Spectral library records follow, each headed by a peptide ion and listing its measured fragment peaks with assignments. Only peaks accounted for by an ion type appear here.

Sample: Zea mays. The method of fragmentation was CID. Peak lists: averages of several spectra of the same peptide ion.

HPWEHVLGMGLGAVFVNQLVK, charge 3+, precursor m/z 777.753
478.733|198 b8 2+
544.254|219 b9 2+
563.759|162 b10-H2O 2+
572.762|712 b10 2+
601.358|292 y5
629.302|637 b11 2+
657.812|589 b12 2+
687.289|178 b5
693.333|645 b13 2+
700.426|302 y6
742.867|493 b14 2+
772.074|255 precursor-NH3 3+
786.357|131 b6
816.399|185 b15 2+
847.492|999 y7
899.446|154 b7
946.559|531 y8
1017.594|232 y9
1074.616|636 y10
1087.501|98 b9
1097.583|132 y20 2+
1244.720|133 y12
Probability: 99%

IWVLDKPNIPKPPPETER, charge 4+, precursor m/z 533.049
212.099|37 internal PN
357.203|59 internal LDK
364.674|130 y6 2+
405.206|99 y3
413.204|142 y7 2+
422.233|41 internal PNIP
631.294|542 y5
687.865|155 y12 2+
711.314|68 y6-NH3
728.351|643 y6
751.914|94 y13 2+
808.375|91 y7-NH3
809.419|148 y14 2+
825.399|999 y7
865.965|104 y15 2+
938.536|52 a8
953.490|113 y8
966.538|49 b8
1050.547|374 y9
Probability: 99%